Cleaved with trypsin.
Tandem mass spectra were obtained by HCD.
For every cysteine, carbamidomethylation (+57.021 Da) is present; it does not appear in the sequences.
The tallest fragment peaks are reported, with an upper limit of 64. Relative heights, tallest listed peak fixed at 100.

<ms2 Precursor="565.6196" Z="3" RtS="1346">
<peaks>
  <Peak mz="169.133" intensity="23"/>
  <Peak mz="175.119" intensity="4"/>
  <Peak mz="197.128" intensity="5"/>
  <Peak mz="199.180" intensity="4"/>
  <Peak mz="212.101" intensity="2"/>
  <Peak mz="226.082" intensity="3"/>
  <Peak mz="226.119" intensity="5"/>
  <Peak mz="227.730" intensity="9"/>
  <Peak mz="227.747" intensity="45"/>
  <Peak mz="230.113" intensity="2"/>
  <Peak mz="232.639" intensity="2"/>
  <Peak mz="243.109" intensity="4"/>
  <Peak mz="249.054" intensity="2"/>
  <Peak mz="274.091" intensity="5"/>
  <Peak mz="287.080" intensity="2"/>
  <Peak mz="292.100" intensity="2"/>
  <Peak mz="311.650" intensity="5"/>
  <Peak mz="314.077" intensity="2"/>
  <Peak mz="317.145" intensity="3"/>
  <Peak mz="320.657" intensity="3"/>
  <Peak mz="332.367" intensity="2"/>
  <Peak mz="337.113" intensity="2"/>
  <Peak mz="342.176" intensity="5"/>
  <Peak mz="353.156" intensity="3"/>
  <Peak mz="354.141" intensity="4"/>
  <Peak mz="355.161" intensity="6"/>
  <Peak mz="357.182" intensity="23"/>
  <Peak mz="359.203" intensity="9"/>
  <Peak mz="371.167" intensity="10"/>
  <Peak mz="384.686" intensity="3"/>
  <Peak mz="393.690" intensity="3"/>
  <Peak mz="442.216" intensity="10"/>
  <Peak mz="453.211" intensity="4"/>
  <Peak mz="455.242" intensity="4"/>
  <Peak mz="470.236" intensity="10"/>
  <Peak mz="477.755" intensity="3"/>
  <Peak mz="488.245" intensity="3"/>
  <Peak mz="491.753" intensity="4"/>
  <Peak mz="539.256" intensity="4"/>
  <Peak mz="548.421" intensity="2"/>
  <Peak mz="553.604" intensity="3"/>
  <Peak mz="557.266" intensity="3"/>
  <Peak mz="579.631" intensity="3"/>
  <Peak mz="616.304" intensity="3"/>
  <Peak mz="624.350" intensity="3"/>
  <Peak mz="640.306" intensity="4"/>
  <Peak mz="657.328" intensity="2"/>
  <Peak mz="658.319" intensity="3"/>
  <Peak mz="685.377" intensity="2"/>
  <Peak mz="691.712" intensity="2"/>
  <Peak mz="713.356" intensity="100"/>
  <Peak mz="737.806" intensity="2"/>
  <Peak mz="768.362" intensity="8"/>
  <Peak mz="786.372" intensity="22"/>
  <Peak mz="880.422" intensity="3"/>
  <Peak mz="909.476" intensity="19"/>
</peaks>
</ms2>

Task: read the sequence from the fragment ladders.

Precursor neutral mass is 1693.837 Da (m/z 565.6196, charge state 3+).

y ladder, read from the C-terminal end, beginning with water plus a proton (19.018):
y1 175.119: +156.101 = R
y3 359.203: +184.084 = a gap that could be P + S
y4 488.245: +129.042 = E
y5 616.304: +128.059 = Q
y6 713.356: +97.052 = P
y8 909.476: +196.120 = a gap that could be P + V
From the last y ion to the whole peptide (MH+): 785.37 = a gap that this step does not resolve

b series, read from the N-terminus, beginning at a proton (1.007):
b2 243.109: +242.102 = a gap that could be N + Q
b3 371.167: +128.058 = Q
b4 470.236: +99.069 = V
b5 557.266: +87.030 = S
b6 658.319: +101.053 = T
b7 786.372: +128.053 = Q

Combined: [242.102]QVSTQ[196.120]PQE[184.084]R. These steps give only the mass of each gap.

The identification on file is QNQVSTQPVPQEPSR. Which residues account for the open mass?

The gap of 242.102 is QN, calculated 242.102.
The gap of 196.120 is PV, calculated 196.121.
The gap of 184.084 is PS, calculated 184.085.
Calculated mass 1693.838 Da; observed 1693.837 Da.

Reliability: almost certain
Peak annotations:
m/z 169.133: int(PV-28)
m/z 175.119: y1
m/z 197.128: int(PV)
m/z 212.101: int(TQ-18)
m/z 226.082: b2-17
m/z 226.119: int(QP)
m/z 230.113: int(TQ)
m/z 243.109: b2
m/z 317.145: int(STQ)
m/z 342.176: y3-17
m/z 353.156: b3-18
m/z 354.141: b3-17
m/z 355.161: int(PQE)
m/z 357.182: y6^2
m/z 359.203: y3
m/z 371.167: b3
m/z 453.211: b4-17
m/z 455.242: y8^2
m/z 470.236: b4
m/z 488.245: y4
m/z 539.256: b5-18
m/z 557.266: b5
m/z 616.304: y5
m/z 640.306: b6-18
m/z 658.319: b6
m/z 713.356: y6
m/z 768.362: b7-18
m/z 786.372: b7
m/z 909.476: y8